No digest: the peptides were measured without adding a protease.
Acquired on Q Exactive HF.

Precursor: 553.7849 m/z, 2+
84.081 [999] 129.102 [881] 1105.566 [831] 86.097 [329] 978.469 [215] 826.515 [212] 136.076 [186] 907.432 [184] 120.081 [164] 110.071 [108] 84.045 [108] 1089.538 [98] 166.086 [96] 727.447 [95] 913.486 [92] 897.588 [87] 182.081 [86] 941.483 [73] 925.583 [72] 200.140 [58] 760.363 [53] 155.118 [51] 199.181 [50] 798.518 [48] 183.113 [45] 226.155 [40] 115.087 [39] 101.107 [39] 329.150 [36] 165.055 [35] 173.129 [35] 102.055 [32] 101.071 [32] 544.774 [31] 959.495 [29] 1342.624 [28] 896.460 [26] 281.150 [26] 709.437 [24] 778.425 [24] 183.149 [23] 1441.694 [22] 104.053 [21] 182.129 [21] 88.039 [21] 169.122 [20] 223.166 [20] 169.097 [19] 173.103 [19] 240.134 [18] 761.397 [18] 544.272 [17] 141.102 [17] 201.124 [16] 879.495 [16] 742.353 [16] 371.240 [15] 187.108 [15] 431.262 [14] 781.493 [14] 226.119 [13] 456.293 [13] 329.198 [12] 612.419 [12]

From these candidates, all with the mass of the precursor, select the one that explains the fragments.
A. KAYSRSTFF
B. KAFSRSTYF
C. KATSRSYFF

B; KAFSRSTYF. Matches among the b and y ions: 5 for A, 8 for B and 5 for C.

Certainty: high, 99%
Peak annotations: immonium K-NH3 84.081; y8 978.469; immonium Y 136.076; y7 907.432; immonium F 120.081; y1 166.086; a8 913.486; b8 941.483; b2 200.140; y6 760.363; b2-NH3 183.113; a1 101.107; y2 329.150; b7 778.425; b2-H2O 182.129; b7-NH3 761.397; y6-H2O 742.353; b3-H2O 329.198